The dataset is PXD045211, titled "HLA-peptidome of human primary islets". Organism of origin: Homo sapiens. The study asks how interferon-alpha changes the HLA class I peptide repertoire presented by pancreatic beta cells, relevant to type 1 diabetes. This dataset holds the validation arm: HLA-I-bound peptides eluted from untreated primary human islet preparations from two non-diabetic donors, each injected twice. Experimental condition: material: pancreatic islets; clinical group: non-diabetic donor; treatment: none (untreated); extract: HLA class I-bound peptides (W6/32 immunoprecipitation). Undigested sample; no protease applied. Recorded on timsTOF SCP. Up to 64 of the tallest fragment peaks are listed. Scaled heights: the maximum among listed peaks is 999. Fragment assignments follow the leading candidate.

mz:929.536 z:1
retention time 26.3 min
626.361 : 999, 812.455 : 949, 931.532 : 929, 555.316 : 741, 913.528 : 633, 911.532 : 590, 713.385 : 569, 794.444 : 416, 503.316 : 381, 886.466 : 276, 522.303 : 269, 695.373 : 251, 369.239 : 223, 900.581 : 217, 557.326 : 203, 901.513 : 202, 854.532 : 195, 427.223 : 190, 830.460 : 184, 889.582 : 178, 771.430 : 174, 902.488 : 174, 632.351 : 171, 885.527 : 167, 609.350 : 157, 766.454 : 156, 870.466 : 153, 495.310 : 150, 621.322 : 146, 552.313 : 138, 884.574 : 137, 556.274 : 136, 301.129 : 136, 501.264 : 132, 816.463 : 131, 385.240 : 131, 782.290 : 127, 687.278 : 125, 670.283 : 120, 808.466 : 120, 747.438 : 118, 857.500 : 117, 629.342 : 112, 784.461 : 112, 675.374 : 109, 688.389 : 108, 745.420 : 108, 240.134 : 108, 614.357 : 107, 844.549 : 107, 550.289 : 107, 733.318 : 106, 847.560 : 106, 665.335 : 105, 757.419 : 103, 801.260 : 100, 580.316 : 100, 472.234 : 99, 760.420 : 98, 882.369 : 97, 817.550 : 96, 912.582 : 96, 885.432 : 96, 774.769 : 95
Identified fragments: 503.316 -> y5+; 632.351 -> y6+; 745.420 -> y7+; 427.223 -> b4+; 555.316 -> b5+; 626.361 -> b6+; 713.385 -> b7+; 812.455 -> b8+; 614.357 -> y6-H2O+; 695.373 -> b7-H2O+; 794.444 -> b8-H2O+; 784.461 -> a8+; 911.532 -> p-H2O+
Possible identities:
  SPLEKASVV | confident
PTMs: none
Monoisotopic mass: 928.5229 Da
Explained intensity: 40%
Bonds covered: 7 of 8
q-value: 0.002
Source protein: Cystic fibrosis transmembrane conductance regulator (CFTR, P13569)
Protein positions: 4-12
Order not fixed by the main ion series: S1-P2